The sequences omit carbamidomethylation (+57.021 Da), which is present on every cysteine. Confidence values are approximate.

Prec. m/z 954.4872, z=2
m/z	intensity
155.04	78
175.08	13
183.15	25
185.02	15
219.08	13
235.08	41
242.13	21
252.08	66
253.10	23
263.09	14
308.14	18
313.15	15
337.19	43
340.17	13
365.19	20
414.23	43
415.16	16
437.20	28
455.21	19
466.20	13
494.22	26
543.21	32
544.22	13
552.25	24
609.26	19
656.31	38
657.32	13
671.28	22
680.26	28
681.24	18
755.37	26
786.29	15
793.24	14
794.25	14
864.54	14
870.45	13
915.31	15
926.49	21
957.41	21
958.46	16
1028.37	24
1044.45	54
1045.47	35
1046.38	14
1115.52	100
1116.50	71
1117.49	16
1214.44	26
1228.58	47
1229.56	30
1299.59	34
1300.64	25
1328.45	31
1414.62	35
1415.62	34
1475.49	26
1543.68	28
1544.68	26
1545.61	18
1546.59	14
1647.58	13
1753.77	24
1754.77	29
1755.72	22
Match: GPPIEDAIASSDVLETASK[Label:13C(6)15N(2)] [0.99]
Theoretical neutral mass: 1906.9615 Da; Precursor error: -0.9 ppm; Explained intensity: 65%; Bonds covered: 15 of 18; Source protein: HBS1-like protein (HBS1L, Q9Y450); Position in protein: 196-214; Observed mass: 1906.960 Da; Residues whose order the peaks leave open: G1-P3, S18-K19
Matched peaks:
155.04	78	y(1) or b(2)
175.08	13	none
183.15	25	none
185.02	15	none
219.08	13	none
235.08	41	none
242.13	21	y(2)
252.08	66	b(3)
253.10	23	none
263.09	14	none
308.14	18	none
313.15	15	y(3)
337.19	43	a(4)
340.17	13	none
365.19	20	b(4)
414.23	43	y(4)
415.16	16	y(4) iso1
437.20	28	none
455.21	19	none
466.20	13	a(5)
494.22	26	b(5)
543.21	32	y(5)
544.22	13	y(5) iso1
552.25	24	none
609.26	19	b(6)
656.31	38	y(6)
657.32	13	y(6) iso1
671.28	22	none
680.26	28	b(7)
681.24	18	none
755.37	26	y(7)
786.29	15	none
793.24	14	b(8)
794.25	14	none
864.54	14	none
870.45	13	y(8)
915.31	15	none
926.49	21	none
957.41	21	y(9)
958.46	16	y(9) iso1
1028.37	24	none
1044.45	54	y(10)
1045.47	35	y(10) iso1
1046.38	14	none
1115.52	100	y(11)
1116.50	71	y(11) iso1
1117.49	16	none
1214.44	26	none
1228.58	47	y(12)
1229.56	30	y(12) iso1
1299.59	34	y(13)
1300.64	25	y(13) iso1
1328.45	31	none
1414.62	35	y(14)
1415.62	34	y(14) iso1
1475.49	26	none
1543.68	28	y(15)
1544.68	26	y(15) iso1
1545.61	18	none
1546.59	14	none
1647.58	13	none
1753.77	24	b(18) or y(17)
1754.77	29	none
1755.72	22	none

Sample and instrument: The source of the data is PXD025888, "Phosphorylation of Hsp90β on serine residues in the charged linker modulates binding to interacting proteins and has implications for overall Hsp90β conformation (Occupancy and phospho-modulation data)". The sample originates from Homo sapiens. The instrument in this experiment was Orbitrap Fusion. Fragments were measured at unit resolution, so match them within 0.5 m/z.